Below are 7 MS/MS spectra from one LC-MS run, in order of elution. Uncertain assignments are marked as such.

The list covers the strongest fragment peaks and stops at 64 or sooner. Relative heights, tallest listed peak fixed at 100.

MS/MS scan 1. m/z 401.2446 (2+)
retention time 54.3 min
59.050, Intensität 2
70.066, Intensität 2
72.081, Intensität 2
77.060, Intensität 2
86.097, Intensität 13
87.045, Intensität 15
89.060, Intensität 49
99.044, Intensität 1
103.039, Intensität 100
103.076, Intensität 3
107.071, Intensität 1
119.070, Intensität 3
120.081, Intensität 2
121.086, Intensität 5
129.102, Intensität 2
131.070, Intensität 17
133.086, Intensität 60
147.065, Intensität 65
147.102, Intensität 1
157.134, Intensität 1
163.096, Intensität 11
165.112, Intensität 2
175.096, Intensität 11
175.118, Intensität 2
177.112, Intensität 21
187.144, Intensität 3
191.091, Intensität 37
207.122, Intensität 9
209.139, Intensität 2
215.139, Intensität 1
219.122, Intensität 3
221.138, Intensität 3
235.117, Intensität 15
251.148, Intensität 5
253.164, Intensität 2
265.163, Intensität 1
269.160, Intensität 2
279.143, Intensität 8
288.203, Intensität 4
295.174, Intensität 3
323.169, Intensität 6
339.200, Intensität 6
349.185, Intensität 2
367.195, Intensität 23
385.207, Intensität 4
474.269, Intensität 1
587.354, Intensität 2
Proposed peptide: LTLADLR (70%) or TIADIIR (15%)
Assignments for the leading candidate:
59.050, Intensität 2 (?)
70.066, Intensität 2 (?)
72.081, Intensität 2 (?)
77.060, Intensität 2 (?)
86.097, Intensität 13 (imm L/I)
87.045, Intensität 15 (?)
89.060, Intensität 49 (?)
99.044, Intensität 1 (?)
103.039, Intensität 100 (?)
103.076, Intensität 3 (?)
107.071, Intensität 1 (?)
119.070, Intensität 3 (?)
120.081, Intensität 2 (?)
121.086, Intensität 5 (?)
129.102, Intensität 2 (?)
131.070, Intensität 17 (?)
133.086, Intensität 60 (?)
147.065, Intensität 65 (?)
147.102, Intensität 1 (?)
157.134, Intensität 1 (?)
163.096, Intensität 11 (?)
165.112, Intensität 2 (?)
175.096, Intensität 11 (?)
175.118, Intensität 2 (y1)
177.112, Intensität 21 (?)
187.144, Intensität 3 (a2)
191.091, Intensität 37 (?)
207.122, Intensität 9 (?)
209.139, Intensität 2 (?)
215.139, Intensität 1 (b2)
219.122, Intensität 3 (?)
221.138, Intensität 3 (?)
235.117, Intensität 15 (?)
251.148, Intensität 5 (?)
253.164, Intensität 2 (?)
265.163, Intensität 1 (?)
269.160, Intensität 2 (?)
279.143, Intensität 8 (?)
288.203, Intensität 4 (y2)
295.174, Intensität 3 (?)
323.169, Intensität 6 (?)
339.200, Intensität 6 (?)
349.185, Intensität 2 (?)
367.195, Intensität 23 (?)
385.207, Intensität 4 (?)
474.269, Intensität 1 (y4)
587.354, Intensität 2 (y5)

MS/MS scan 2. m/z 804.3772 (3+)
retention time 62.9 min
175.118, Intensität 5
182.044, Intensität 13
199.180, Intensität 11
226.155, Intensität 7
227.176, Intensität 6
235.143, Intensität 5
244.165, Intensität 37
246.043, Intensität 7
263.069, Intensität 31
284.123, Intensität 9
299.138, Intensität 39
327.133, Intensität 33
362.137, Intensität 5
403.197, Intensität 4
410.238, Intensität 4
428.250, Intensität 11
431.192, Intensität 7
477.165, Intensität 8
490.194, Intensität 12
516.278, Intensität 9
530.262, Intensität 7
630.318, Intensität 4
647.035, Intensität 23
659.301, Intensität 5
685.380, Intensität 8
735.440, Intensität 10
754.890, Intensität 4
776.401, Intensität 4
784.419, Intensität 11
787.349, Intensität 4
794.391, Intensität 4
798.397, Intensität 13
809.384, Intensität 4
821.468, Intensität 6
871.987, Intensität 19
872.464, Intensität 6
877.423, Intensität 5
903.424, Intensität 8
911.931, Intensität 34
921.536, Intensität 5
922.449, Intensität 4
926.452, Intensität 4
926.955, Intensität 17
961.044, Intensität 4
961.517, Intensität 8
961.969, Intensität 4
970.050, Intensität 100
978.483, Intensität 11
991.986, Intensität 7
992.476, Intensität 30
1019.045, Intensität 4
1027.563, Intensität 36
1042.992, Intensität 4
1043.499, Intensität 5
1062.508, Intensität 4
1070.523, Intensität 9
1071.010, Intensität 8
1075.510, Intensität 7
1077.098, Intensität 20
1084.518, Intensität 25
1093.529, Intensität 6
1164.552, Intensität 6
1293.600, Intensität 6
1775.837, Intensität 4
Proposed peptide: YYYVPADFVEYEKNNPGSQK (90%)
Explained intensity: 25%
Assignments:
175.118, Intensität 5 (?)
182.044, Intensität 13 (?)
199.180, Intensität 11 (?)
226.155, Intensität 7 (?)
227.176, Intensität 6 (?)
235.143, Intensität 5 (?)
244.165, Intensität 37 (?)
246.043, Intensität 7 (?)
263.069, Intensität 31 (?)
284.123, Intensität 9 (internal PAD)
299.138, Intensität 39 (a2)
327.133, Intensität 33 (b2)
362.137, Intensität 5 (?)
403.197, Intensität 4 (?)
410.238, Intensität 4 (?)
428.250, Intensität 11 (?)
431.192, Intensität 7 (internal PADF)
477.165, Intensität 8 (?)
490.194, Intensität 12 (b3)
516.278, Intensität 9 (y5)
530.262, Intensität 7 (internal PADFV)
630.318, Intensität 4 (y6)
647.035, Intensität 23 (?)
659.301, Intensität 5 (internal PADFVE)
685.380, Intensität 8 (?)
735.440, Intensität 10 (?)
754.890, Intensität 4 (?)
776.401, Intensität 4 (?)
784.419, Intensität 11 (?)
787.349, Intensität 4 (?)
794.391, Intensität 4 (?)
798.397, Intensität 13 (?)
809.384, Intensität 4 (?)
821.468, Intensität 6 (?)
871.987, Intensität 19 (?)
872.464, Intensität 6 (y8)
877.423, Intensität 5 (?)
903.424, Intensität 8 (y16-NH3++)
911.931, Intensität 34 (y16++)
921.536, Intensität 5 (?)
922.449, Intensität 4 (?)
926.452, Intensität 4 (?)
926.955, Intensität 17 (?)
961.044, Intensität 4 (?)
961.517, Intensität 8 (?)
961.969, Intensität 4 (?)
970.050, Intensität 100 (?)
978.483, Intensität 11 (?)
991.986, Intensität 7 (?)
992.476, Intensität 30 (?)
1019.045, Intensität 4 (?)
1027.563, Intensität 36 (?)
1042.992, Intensität 4 (y18++)
1043.499, Intensität 5 (y18++ M+1)
1062.508, Intensität 4 (?)
1070.523, Intensität 9 (?)
1071.010, Intensität 8 (?)
1075.510, Intensität 7 (?)
1077.098, Intensität 20 (?)
1084.518, Intensität 25 (?)
1093.529, Intensität 6 (?)
1164.552, Intensität 6 (y10)
1293.600, Intensität 6 (y11)
1775.837, Intensität 4 (?)

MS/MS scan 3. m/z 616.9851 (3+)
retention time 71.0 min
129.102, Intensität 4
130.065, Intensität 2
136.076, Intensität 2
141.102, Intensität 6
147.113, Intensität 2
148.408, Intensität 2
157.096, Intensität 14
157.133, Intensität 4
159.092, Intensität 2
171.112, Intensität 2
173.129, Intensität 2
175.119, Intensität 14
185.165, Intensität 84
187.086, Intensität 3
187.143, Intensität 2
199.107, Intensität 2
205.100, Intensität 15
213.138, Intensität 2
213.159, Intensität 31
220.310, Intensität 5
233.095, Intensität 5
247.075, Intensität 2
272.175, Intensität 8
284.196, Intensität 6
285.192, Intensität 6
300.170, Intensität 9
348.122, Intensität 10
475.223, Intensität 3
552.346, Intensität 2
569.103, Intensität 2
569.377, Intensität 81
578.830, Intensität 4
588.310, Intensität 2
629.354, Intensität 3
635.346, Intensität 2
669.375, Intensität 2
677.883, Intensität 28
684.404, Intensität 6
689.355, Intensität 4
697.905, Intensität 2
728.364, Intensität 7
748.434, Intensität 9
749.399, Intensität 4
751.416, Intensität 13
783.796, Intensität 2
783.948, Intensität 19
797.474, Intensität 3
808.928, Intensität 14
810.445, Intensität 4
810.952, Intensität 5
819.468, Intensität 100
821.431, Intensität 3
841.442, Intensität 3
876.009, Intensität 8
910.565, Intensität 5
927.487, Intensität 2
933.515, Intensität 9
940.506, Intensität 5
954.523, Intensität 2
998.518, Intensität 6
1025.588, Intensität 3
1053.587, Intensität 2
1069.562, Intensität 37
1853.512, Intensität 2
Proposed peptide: TMDFPTPAAAFRSPLAR (90%)
Explained intensity: 17%
Assignments:
129.102, Intensität 4 (?)
130.065, Intensität 2 (?)
136.076, Intensität 2 (?)
141.102, Intensität 6 (?)
147.113, Intensität 2 (?)
148.408, Intensität 2 (?)
157.096, Intensität 14 (?)
157.133, Intensität 4 (?)
159.092, Intensität 2 (?)
171.112, Intensität 2 (?)
173.129, Intensität 2 (?)
175.119, Intensität 14 (y1)
185.165, Intensität 84 (?)
187.086, Intensität 3 (?)
187.143, Intensität 2 (?)
199.107, Intensität 2 (?)
205.100, Intensität 15 (a2)
213.138, Intensität 2 (?)
213.159, Intensität 31 (?)
220.310, Intensität 5 (?)
233.095, Intensität 5 (b2)
247.075, Intensität 2 (?)
272.175, Intensität 8 (?)
284.196, Intensität 6 (?)
285.192, Intensität 6 (?)
300.170, Intensität 9 (?)
348.122, Intensität 10 (b3)
475.223, Intensität 3 (?)
552.346, Intensität 2 (?)
569.103, Intensität 2 (?)
569.377, Intensität 81 (?)
578.830, Intensität 4 (y11++)
588.310, Intensität 2 (?)
629.354, Intensität 3 (y12++)
635.346, Intensität 2 (?)
669.375, Intensität 2 (y13-NH3++)
677.883, Intensität 28 (y13++)
684.404, Intensität 6 (?)
689.355, Intensität 4 (?)
697.905, Intensität 2 (?)
728.364, Intensität 7 (?)
748.434, Intensität 9 (?)
749.399, Intensität 4 (?)
751.416, Intensität 13 (y14++)
783.796, Intensität 2 (?)
783.948, Intensität 19 (?)
797.474, Intensität 3 (?)
808.928, Intensität 14 (y15++)
810.445, Intensität 4 (?)
810.952, Intensität 5 (?)
819.468, Intensität 100 (?)
821.431, Intensität 3 (?)
841.442, Intensität 3 (?)
876.009, Intensität 8 (?)
910.565, Intensität 5 (?)
927.487, Intensität 2 (?)
933.515, Intensität 9 (?)
940.506, Intensität 5 (?)
954.523, Intensität 2 (?)
998.518, Intensität 6 (?)
1025.588, Intensität 3 (?)
1053.587, Intensität 2 (?)
1069.562, Intensität 37 (?)
1853.512, Intensität 2 (?)

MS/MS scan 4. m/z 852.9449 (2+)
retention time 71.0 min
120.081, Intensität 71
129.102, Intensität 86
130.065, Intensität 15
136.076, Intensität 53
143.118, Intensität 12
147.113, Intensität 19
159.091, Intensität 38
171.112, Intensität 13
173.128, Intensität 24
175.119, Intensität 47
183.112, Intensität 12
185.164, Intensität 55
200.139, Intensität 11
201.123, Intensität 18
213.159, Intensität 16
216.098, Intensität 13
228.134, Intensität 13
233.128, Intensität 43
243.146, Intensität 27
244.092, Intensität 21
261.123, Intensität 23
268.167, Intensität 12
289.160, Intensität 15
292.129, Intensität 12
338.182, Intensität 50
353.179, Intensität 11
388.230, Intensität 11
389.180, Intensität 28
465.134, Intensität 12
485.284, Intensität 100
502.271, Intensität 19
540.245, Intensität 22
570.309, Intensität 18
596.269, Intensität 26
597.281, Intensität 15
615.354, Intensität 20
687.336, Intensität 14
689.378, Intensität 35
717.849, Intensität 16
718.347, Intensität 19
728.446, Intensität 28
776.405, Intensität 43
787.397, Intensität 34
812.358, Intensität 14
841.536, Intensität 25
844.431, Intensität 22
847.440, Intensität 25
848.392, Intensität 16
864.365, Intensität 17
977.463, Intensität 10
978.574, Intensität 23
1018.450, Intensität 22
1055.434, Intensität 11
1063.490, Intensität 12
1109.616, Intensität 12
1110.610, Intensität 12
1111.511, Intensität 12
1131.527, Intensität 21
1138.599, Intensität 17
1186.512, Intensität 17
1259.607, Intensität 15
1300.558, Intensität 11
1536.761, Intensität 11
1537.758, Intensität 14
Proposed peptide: [Gln->pyro-Glu]-QQINEMHLLIQQAR (99%)
Explained intensity: 17%
Assignments:
120.081, Intensität 71 (?)
129.102, Intensität 86 (?)
130.065, Intensität 15 (?)
136.076, Intensität 53 (?)
143.118, Intensität 12 (?)
147.113, Intensität 19 (?)
159.091, Intensität 38 (?)
171.112, Intensität 13 (?)
173.128, Intensität 24 (?)
175.119, Intensität 47 (y1)
183.112, Intensität 12 (?)
185.164, Intensität 55 (?)
200.139, Intensität 11 (?)
201.123, Intensität 18 (?)
213.159, Intensität 16 (?)
216.098, Intensität 13 (?)
228.134, Intensität 13 (?)
233.128, Intensität 43 (?)
243.146, Intensität 27 (?)
244.092, Intensität 21 (?)
261.123, Intensität 23 (?)
268.167, Intensität 12 (?)
289.160, Intensität 15 (?)
292.129, Intensität 12 (?)
338.182, Intensität 50 (?)
353.179, Intensität 11 (b3)
388.230, Intensität 11 (?)
389.180, Intensität 28 (?)
465.134, Intensität 12 (?)
485.284, Intensität 100 (?)
502.271, Intensität 19 (y4)
540.245, Intensität 22 (?)
570.309, Intensität 18 (?)
596.269, Intensität 26 (b5)
597.281, Intensität 15 (?)
615.354, Intensität 20 (y5)
687.336, Intensität 14 (?)
689.378, Intensität 35 (?)
717.849, Intensität 16 (?)
718.347, Intensität 19 (?)
728.446, Intensität 28 (y6)
776.405, Intensität 43 (?)
787.397, Intensität 34 (?)
812.358, Intensität 14 (?)
841.536, Intensität 25 (y7)
844.431, Intensität 22 (precursor-NH3++)
847.440, Intensität 25 (?)
848.392, Intensität 16 (?)
864.365, Intensität 17 (b7)
977.463, Intensität 10 (b8)
978.574, Intensität 23 (y8)
1018.450, Intensität 22 (?)
1055.434, Intensität 11 (?)
1063.490, Intensität 12 (?)
1109.616, Intensität 12 (y9)
1110.610, Intensität 12 (?)
1111.511, Intensität 12 (?)
1131.527, Intensität 21 (?)
1138.599, Intensität 17 (?)
1186.512, Intensität 17 (?)
1259.607, Intensität 15 (?)
1300.558, Intensität 11 (?)
1536.761, Intensität 11 (?)
1537.758, Intensität 14 (?)

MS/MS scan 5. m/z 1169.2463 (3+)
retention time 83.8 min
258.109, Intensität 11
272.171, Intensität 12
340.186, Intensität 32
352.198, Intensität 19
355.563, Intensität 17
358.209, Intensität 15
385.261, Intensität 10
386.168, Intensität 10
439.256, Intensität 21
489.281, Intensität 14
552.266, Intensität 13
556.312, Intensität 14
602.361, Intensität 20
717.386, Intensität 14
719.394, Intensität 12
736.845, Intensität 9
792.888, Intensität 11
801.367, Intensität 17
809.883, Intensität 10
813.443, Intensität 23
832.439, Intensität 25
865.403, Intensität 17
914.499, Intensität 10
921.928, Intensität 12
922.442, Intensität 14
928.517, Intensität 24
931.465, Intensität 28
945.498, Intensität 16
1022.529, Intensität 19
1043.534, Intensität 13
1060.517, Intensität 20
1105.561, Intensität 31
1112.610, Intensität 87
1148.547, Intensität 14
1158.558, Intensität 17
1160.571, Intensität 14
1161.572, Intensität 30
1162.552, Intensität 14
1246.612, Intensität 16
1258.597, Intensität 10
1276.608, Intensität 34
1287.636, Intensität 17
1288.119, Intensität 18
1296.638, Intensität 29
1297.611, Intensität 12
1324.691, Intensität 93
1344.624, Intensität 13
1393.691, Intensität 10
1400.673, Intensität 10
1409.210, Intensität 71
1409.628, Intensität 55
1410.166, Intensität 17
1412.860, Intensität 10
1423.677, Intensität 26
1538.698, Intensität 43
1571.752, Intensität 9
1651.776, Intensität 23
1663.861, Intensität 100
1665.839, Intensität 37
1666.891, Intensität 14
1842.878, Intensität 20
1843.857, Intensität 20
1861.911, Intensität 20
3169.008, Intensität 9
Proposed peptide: VASEAQKVTEDGEQEQIPELPDPSLEMGILPR (90%)
Explained intensity: 44%
Assignments:
258.109, Intensität 11 (?)
272.171, Intensität 12 (y2)
340.186, Intensität 32 (internal IPE)
352.198, Intensität 19 (?)
355.563, Intensität 17 (?)
358.209, Intensität 15 (?)
385.261, Intensität 10 (y3)
386.168, Intensität 10 (internal QEQ)
439.256, Intensität 21 (?)
489.281, Intensität 14 (?)
552.266, Intensität 13 (internal PELPD)
556.312, Intensität 14 (?)
602.361, Intensität 20 (?)
717.386, Intensität 14 (?)
719.394, Intensität 12 (y13++)
736.845, Intensität 9 (b14++)
792.888, Intensität 11 (?)
801.367, Intensität 17 (b15++)
809.883, Intensität 10 (?)
813.443, Intensität 23 (b8)
832.439, Intensität 25 (y15++)
865.403, Intensität 17 (b16++)
914.499, Intensität 10 (b9)
921.928, Intensität 12 (b17++)
922.442, Intensität 14 (?)
928.517, Intensität 24 (y8)
931.465, Intensität 28 (?)
945.498, Intensität 16 (?)
1022.529, Intensität 19 (?)
1043.534, Intensität 13 (b10)
1060.517, Intensität 20 (?)
1105.561, Intensität 31 (?)
1112.610, Intensität 87 (y10)
1148.547, Intensität 14 (?)
1158.558, Intensität 17 (b11)
1160.571, Intensität 14 (?)
1161.572, Intensität 30 (?)
1162.552, Intensität 14 (?)
1246.612, Intensität 16 (?)
1258.597, Intensität 10 (?)
1276.608, Intensität 34 (?)
1287.636, Intensität 17 (y23-H2O++)
1288.119, Intensität 18 (y23-NH3++)
1296.638, Intensität 29 (y23++)
1297.611, Intensität 12 (?)
1324.691, Intensität 93 (y12)
1344.624, Intensität 13 (b13)
1393.691, Intensität 10 (?)
1400.673, Intensität 10 (?)
1409.210, Intensität 71 (?)
1409.628, Intensität 55 (?)
1410.166, Intensität 17 (?)
1412.860, Intensität 10 (?)
1423.677, Intensität 26 (?)
1538.698, Intensität 43 (?)
1571.752, Intensität 9 (?)
1651.776, Intensität 23 (?)
1663.861, Intensität 100 (y15)
1665.839, Intensität 37 (?)
1666.891, Intensität 14 (?)
1842.878, Intensität 20 (b17)
1843.857, Intensität 20 (?)
1861.911, Intensität 20 (?)
3169.008, Intensität 9 (?)

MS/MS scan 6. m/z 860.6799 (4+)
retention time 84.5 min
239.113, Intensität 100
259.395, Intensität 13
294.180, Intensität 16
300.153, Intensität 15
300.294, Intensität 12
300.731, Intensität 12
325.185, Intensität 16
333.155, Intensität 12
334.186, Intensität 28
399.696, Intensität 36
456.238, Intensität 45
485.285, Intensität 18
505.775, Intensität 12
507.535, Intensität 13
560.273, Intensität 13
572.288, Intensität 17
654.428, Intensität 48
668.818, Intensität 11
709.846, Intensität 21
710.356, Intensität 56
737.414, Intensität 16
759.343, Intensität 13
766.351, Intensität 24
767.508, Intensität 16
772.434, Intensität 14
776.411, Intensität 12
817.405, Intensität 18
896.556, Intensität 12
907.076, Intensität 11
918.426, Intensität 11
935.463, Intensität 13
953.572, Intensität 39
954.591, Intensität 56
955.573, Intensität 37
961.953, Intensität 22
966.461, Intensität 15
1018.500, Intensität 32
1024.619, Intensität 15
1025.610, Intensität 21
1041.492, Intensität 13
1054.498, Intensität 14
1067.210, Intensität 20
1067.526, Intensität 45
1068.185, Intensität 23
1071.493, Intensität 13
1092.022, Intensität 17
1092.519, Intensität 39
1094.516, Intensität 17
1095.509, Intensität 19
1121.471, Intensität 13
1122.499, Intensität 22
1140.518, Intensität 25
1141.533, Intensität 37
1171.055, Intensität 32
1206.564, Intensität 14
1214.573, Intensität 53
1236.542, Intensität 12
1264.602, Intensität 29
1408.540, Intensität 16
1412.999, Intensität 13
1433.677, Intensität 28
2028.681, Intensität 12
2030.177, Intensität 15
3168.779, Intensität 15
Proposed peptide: THPVHPELVSGTFLCLDCQTVIRDVEQQFK (60%)
Assignments:
239.113, Intensität 100 (b2)
259.395, Intensität 13 (?)
294.180, Intensität 16 (y2)
300.153, Intensität 15 (?)
300.294, Intensität 12 (?)
300.731, Intensität 12 (?)
325.185, Intensität 16 (?)
333.155, Intensität 12 (?)
334.186, Intensität 28 (?)
399.696, Intensität 36 (b7++)
456.238, Intensität 45 (b8++)
485.285, Intensität 18 (?)
505.775, Intensität 12 (b9++)
507.535, Intensität 13 (?)
560.273, Intensität 13 (?)
572.288, Intensität 17 (b5)
654.428, Intensität 48 (?)
668.818, Intensität 11 (?)
709.846, Intensität 21 (?)
710.356, Intensität 56 (?)
737.414, Intensität 16 (?)
759.343, Intensität 13 (?)
766.351, Intensität 24 (?)
767.508, Intensität 16 (?)
772.434, Intensität 14 (?)
776.411, Intensität 12 (?)
817.405, Intensität 18 (?)
896.556, Intensität 12 (?)
907.076, Intensität 11 (?)
918.426, Intensität 11 (?)
935.463, Intensität 13 (?)
953.572, Intensität 39 (?)
954.591, Intensität 56 (?)
955.573, Intensität 37 (?)
961.953, Intensität 22 (?)
966.461, Intensität 15 (b18-H2O++)
1018.500, Intensität 32 (?)
1024.619, Intensität 15 (?)
1025.610, Intensität 21 (?)
1041.492, Intensität 13 (?)
1054.498, Intensität 14 (?)
1067.210, Intensität 20 (?)
1067.526, Intensität 45 (?)
1068.185, Intensität 23 (?)
1071.493, Intensität 13 (?)
1092.022, Intensität 17 (?)
1092.519, Intensität 39 (?)
1094.516, Intensität 17 (?)
1095.509, Intensität 19 (?)
1121.471, Intensität 13 (?)
1122.499, Intensität 22 (?)
1140.518, Intensität 25 (?)
1141.533, Intensität 37 (?)
1171.055, Intensität 32 (?)
1206.564, Intensität 14 (?)
1214.573, Intensität 53 (?)
1236.542, Intensität 12 (?)
1264.602, Intensität 29 (?)
1408.540, Intensität 16 (?)
1412.999, Intensität 13 (?)
1433.677, Intensität 28 (?)
2028.681, Intensität 12 (?)
2030.177, Intensität 15 (?)
3168.779, Intensität 15 (?)

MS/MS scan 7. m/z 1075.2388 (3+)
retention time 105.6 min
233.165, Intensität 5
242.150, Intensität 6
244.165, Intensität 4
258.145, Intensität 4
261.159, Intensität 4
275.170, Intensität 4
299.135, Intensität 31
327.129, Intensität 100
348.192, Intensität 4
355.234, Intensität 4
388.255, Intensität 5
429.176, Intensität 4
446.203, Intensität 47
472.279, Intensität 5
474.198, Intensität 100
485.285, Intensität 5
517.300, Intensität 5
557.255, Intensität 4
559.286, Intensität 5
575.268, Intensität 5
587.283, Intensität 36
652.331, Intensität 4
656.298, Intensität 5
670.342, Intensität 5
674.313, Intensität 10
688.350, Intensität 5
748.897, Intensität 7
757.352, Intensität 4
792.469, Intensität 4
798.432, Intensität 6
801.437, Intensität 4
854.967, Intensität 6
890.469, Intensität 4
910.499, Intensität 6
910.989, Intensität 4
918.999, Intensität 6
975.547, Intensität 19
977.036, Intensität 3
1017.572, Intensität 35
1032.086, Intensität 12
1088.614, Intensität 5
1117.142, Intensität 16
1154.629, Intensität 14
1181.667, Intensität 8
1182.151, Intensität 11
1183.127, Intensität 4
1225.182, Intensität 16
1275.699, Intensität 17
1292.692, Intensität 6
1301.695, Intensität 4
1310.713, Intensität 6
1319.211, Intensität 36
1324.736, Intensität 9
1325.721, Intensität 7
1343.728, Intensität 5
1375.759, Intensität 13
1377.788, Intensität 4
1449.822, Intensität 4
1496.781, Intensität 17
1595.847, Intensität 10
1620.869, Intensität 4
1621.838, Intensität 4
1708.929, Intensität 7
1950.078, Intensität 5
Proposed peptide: [Gln->pyro-Glu]-QSGAFLSTSEGLILQLVGDAVHPQFKEIQK (99%)
Explained intensity: 86%
Assignments:
233.165, Intensität 5 (internal FL-CO)
242.150, Intensität 6 (internal LQ)
244.165, Intensität 4 (?)
258.145, Intensität 4 (y2-NH3)
261.159, Intensität 4 (internal FL)
275.170, Intensität 4 (y2)
299.135, Intensität 31 (a4)
327.129, Intensität 100 (b4)
348.192, Intensität 4 (internal FLS)
355.234, Intensität 4 (internal ILQ)
388.255, Intensität 5 (y3)
429.176, Intensität 4 (?)
446.203, Intensität 47 (a5)
472.279, Intensität 5 (?)
474.198, Intensität 100 (b5)
485.285, Intensität 5 (?)
517.300, Intensität 5 (y4)
557.255, Intensität 4 (?)
559.286, Intensität 5 (a6)
575.268, Intensität 5 (?)
587.283, Intensität 36 (b6)
652.331, Intensität 4 (?)
656.298, Intensität 5 (b7-H2O)
670.342, Intensität 5 (?)
674.313, Intensität 10 (b7)
688.350, Intensität 5 (?)
748.897, Intensität 7 (y13++)
757.352, Intensität 4 (b8-H2O)
792.469, Intensität 4 (y6)
798.432, Intensität 6 (y14++)
801.437, Intensität 4 (?)
854.967, Intensität 6 (y15++)
890.469, Intensität 4 (?)
910.499, Intensität 6 (y16-NH3++)
910.989, Intensität 4 (?)
918.999, Intensität 6 (y16++)
975.547, Intensität 19 (y17++)
977.036, Intensität 3 (?)
1017.572, Intensität 35 (y8)
1032.086, Intensität 12 (y18++)
1088.614, Intensität 5 (y19++)
1117.142, Intensität 16 (y20++)
1154.629, Intensität 14 (y9)
1181.667, Intensität 8 (y21++)
1182.151, Intensität 11 (?)
1183.127, Intensität 4 (?)
1225.182, Intensität 16 (y22++)
1275.699, Intensität 17 (y23++)
1292.692, Intensität 6 (?)
1301.695, Intensität 4 (?)
1310.713, Intensität 6 (y24-NH3++)
1319.211, Intensität 36 (y24++)
1324.736, Intensität 9 (y11)
1325.721, Intensität 7 (?)
1343.728, Intensität 5 (?)
1375.759, Intensität 13 (y25++)
1377.788, Intensität 4 (?)
1449.822, Intensität 4 (?)
1496.781, Intensität 17 (y13)
1595.847, Intensität 10 (y14)
1620.869, Intensität 4 (?)
1621.838, Intensität 4 (?)
1708.929, Intensität 7 (y15)
1950.078, Intensität 5 (y17)

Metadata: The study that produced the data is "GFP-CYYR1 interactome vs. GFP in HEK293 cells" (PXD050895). Sample origin: Homo sapiens. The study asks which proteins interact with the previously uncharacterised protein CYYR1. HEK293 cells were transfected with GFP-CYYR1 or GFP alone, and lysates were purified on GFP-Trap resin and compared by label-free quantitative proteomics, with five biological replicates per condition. Conditions of this sample: strain: HEK293; material: cell lysate; extract: GFP-Trap affinity pull-down. The enzyme used for digestion was trypsin. For these measurements the instrument was Q Exactive HF-X and fragmentation was done by HCD.